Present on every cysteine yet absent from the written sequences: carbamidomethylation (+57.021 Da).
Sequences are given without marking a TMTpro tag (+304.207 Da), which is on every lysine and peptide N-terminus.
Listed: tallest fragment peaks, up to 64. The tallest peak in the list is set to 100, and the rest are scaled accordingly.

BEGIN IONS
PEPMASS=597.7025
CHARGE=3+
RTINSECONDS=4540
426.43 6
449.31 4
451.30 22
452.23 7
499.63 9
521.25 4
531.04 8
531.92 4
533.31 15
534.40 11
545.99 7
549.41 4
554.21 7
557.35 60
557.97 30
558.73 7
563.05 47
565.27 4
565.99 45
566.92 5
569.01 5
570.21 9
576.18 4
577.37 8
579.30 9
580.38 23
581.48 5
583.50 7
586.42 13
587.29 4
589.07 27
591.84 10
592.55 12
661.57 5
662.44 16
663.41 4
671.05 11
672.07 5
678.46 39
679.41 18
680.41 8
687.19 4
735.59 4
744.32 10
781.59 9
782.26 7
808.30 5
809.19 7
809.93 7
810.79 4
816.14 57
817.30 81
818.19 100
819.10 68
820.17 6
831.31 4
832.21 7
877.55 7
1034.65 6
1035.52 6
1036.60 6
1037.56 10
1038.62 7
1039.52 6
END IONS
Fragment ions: y1 at 451.30 | y2 at 579.30 | y3 at 678.46 | b4²⁺ at 557.35 | b6²⁺ at 671.05 | precursor-H2O³⁺ at 591.84 | y1 isotope at 452.23 | y3 isotope at 679.41
Rank 1: NKFDVQK (confidence 90%)
Mods: only the fixed ones
Error: -0.9 ppm
Share of listed intensity explained: 18%
Source protein: HBS1-like protein (HBS1L, Q9Y450)
Taxon: Homo sapiens
Residues the ladder does not order: N1-D4

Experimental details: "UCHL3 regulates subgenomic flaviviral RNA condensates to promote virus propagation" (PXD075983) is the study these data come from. Biological source: Homo sapiens. Experimental condition: strain: HEK293; material: streptavidin pulldown of cell lysate; extract: biotinylated proteins (BASU proximity labelling, streptavidin enrichment); mixed conditions: ZIKV sfRNA-BoxB or control RNA motif, Zika virus or mock infection. Cleaved with trypsin. MS2 spectra: CID, acquired on Q Exactive HF. MS2 resolution: low (0.5 m/z tolerance).